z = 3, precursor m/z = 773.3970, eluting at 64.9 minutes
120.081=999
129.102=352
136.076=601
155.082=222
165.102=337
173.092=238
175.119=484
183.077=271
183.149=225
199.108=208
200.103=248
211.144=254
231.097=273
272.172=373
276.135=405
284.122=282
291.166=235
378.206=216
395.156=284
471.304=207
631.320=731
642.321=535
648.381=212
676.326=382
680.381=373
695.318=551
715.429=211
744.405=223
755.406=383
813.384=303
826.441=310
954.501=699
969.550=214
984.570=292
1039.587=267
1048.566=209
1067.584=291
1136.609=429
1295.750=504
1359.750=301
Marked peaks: 1295.750 = y12-CH4SO; 175.119 = y1; 272.172 = y2; 680.381 = y12²⁺; 1359.750 = y12; 984.570 = y9-CH4SO; 284.122 = b3-H2O; 183.077 = b2-H2O; 173.092 = a2; 648.381 = y12-CH4SO²⁺; 715.429 = y6; 1048.566 = y9; 471.304 = y4
Interpretation: EATEEQSALPTLM[Oxidation]SVMLAKPR, 85%
Mods: oxidation on M13 | Elemental formula: C98H168N26O34S2 | Mass error: +1.5 ppm | Bonds covered: 6 of 20 | Source protein: Serine/threonine-protein kinase tousled-like 2 (TLK2, Q86UE8) | Species: Homo sapiens | Precursor neutral mass: 2317.169 Da | Stretches of unproven order: E1-L9, P10-L12, M13-V15, M16-L17, A18-K19

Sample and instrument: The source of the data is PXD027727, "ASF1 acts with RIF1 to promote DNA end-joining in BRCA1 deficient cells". The analysed material came from Homo sapiens. Sample details: strain: HEK293T; material: cells; genotype: overexpression of SFB-tagged ASF1B; treatment: bait: SFB-ASF1B; extract: tandem affinity purification. The digesting enzyme was trypsin. MS2 spectra: HCD, acquired on Q Exactive HF.